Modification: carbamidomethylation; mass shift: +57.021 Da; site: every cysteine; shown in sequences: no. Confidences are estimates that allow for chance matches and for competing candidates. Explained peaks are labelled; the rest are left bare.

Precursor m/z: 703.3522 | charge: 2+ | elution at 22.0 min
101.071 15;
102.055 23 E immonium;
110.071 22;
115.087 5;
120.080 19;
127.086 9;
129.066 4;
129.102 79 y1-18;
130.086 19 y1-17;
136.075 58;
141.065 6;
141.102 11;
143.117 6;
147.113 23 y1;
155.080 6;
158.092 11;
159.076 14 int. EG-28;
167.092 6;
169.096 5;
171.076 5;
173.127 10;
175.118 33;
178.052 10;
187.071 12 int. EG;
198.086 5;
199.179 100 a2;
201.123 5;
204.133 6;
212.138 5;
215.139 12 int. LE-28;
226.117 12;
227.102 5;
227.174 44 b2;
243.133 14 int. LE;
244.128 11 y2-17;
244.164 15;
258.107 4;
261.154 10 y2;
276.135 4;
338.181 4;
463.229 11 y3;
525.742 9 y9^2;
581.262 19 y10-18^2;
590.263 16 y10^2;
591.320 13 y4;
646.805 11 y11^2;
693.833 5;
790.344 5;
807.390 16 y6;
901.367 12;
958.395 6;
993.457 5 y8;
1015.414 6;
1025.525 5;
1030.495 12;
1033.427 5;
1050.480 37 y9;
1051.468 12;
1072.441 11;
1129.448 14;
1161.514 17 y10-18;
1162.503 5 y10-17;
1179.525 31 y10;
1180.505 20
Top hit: LLEGGETDKW(ox)NK [0.90]
PTMs: oxidation on W10 | Molecular formula: C61H96N16O22 | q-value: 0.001 | Precursor neutral mass: 1404.690 Da | Order not fixed by the main ion series: G5-E6, T7-D8

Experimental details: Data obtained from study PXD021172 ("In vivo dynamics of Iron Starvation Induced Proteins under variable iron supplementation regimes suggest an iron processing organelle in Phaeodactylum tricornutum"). The sample was obtained from Phaeodactylum tricornutum. Recorded for this sample: material: cells. Proteolysis was carried out with trypsin. Instrument used: Q Exactive Plus.